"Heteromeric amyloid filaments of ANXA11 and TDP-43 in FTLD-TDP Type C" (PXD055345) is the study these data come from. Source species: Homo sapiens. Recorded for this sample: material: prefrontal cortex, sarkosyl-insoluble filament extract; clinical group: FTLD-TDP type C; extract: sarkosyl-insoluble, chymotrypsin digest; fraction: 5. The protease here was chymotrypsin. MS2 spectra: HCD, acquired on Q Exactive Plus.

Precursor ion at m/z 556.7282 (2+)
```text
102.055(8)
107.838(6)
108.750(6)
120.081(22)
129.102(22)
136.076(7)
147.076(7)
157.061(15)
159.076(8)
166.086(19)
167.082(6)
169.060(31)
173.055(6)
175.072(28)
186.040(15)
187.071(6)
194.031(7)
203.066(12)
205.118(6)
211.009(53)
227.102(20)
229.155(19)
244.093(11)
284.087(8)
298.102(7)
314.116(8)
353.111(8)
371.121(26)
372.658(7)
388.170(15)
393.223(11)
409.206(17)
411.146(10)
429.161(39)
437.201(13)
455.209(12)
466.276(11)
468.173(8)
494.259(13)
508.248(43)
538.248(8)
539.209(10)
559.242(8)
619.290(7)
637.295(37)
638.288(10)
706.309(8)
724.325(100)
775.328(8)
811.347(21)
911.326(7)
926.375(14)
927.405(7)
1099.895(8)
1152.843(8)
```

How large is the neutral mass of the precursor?
Taking the proton mass 1.00728 off the m/z and then multiplying by 2 gives 1111.442 Da.

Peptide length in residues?
It has 10 residues.

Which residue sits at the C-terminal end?
Phenylalanine, written F.

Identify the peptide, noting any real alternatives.
EGDSSEDRAF
Confidence: 0.99
Alternatives: none in contention

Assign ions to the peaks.
724.33 y6
508.25 y4
637.30 y5
169.06 b2-H2O
175.07 int SS
371.12 b4-H2O
120.08 immonium F
811.35 y7
166.09 y1
157.06 int SS-H2O
926.38 y8
203.07 int DS
393.22 y3
159.08 a2
706.31 y6-H2O
102.06 a1
284.09 b3-H2O
619.29 y5-H2O
147.08 int SS-CO
187.07 b2
173.06 int GD

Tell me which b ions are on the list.
b2.

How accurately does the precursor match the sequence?
Theoretical m/z 556.7282; mass error 0.0 ppm.